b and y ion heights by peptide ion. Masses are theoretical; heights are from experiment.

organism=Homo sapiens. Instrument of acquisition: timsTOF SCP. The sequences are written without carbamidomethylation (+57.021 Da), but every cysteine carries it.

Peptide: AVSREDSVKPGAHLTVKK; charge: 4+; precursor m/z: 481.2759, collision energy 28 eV
275.208 19 y2
363.237 24 y6 2+
373.177 27 b7 2+
374.276 11 y3
398.756 26 y7 2+
414.246 22 b4
427.266 18 y8 2+
475.324 55 y4
475.793 100 y9 2+
535.285 18 b10 2+
539.840 35 y10 2+
543.289 10 b5
588.408 18 y5
599.315 39 b12 2+
632.890 16 y12 2+
658.315 35 b6
667.844 39 b13 2+
725.467 10 y6
745.348 33 b7
774.910 13 b15 2+
824.444 15 b16 2+
844.416 36 b8
853.525 19 y8
950.578 16 y9
972.511 10 b9
1078.673 19 y10

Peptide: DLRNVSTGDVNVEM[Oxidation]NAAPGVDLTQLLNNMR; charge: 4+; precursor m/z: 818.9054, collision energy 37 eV
306.159 45 y2
393.709 86 b7 2+
420.202 55 y3
444.740 96 y7 2+
499.262 48 b4
534.245 100 y4
586.289 53 b11 2+
598.331 75 b5
647.329 54 y5
685.363 39 b6
735.890 84 y13 2+
760.413 64 y6
786.410 58 b7
830.883 93 b15 2+
866.402 30 b16 2+
888.472 52 y7
958.459 76 b9
1057.527 51 b10
1102.604 21 y9
1270.639 19 b12
1313.642 7 b25 2+
1470.773 55 y13

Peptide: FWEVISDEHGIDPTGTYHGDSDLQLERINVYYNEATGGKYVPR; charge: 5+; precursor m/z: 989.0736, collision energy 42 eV
334.155 100 b2
463.198 62 b3
474.767 68 y9 2+
534.303 63 y4
562.266 28 b4
662.398 25 y5
677.841 64 y12 2+
719.420 41 y6
762.382 75 b6
776.441 53 y7
877.489 5 y8
948.526 49 y9
1006.452 37 b8
1143.510 13 b9
1230.025 15 b22 2+
1429.209 62 y25 2+

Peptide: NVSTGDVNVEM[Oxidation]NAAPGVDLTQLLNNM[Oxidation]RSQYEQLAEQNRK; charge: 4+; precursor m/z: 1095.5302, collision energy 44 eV
301.151 88 b3
402.198 62 b4
459.220 42 b5
574.247 85 b6
673.315 43 b7
674.358 68 y5
787.358 100 b8
858.479 12 y7
886.427 86 b9
986.538 8 y8
1012.982 95 y16 2+
1126.066 97 y18 2+
1418.622 39 b14
1481.246 67 y25 2+

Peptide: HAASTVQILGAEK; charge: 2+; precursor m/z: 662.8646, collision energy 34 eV
209.103 63 b2
280.140 89 b3
347.193 50 y3
367.172 50 b4
404.214 31 y4
468.220 76 b5
517.298 36 y5
567.289 35 b6
630.382 33 y6
695.347 100 b7
758.441 60 y7
808.431 39 b8
857.509 32 y8
921.515 47 b9
958.557 35 y9
978.537 15 b10
1045.589 60 y10
1049.574 55 b11
1116.626 39 y11
1187.663 32 y12